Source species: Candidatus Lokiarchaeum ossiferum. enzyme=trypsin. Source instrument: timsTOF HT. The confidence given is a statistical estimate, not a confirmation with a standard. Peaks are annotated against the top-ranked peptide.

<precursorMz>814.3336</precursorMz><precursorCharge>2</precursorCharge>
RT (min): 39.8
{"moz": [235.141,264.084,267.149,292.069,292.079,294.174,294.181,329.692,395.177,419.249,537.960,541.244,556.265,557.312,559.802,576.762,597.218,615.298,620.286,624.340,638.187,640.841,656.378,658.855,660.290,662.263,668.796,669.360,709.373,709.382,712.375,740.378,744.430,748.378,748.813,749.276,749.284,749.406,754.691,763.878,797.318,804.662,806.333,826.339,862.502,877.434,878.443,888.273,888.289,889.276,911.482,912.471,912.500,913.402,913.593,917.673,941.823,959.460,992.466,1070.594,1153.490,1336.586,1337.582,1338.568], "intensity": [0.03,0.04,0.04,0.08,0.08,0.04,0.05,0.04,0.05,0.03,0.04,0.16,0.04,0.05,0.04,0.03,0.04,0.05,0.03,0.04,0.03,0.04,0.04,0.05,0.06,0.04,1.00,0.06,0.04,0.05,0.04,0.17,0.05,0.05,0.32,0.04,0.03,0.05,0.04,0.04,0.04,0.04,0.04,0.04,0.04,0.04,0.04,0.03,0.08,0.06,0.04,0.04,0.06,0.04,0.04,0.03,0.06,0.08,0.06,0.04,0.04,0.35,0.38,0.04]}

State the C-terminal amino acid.
Lysine (K).

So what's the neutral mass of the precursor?
1626.653 Da; that is (m/z − 1.00728) times 2.

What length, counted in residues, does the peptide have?
It has 13 residues.

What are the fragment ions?
264.084 (a2+); 292.079 (b2+); 294.181 (y2+); 576.762 (y9++); 660.290 (y11-NH3++); 668.796 (y11++); 740.378 (y6+); 748.813 (y12++); 877.434 (y7+); 888.273 (b7+); 992.466 (y8+); 1336.586 (y11+); 1337.582 (y11+ M+1)

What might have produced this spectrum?
  MC(+57.02)PSC(+57.02)DHPMAFFK, 99%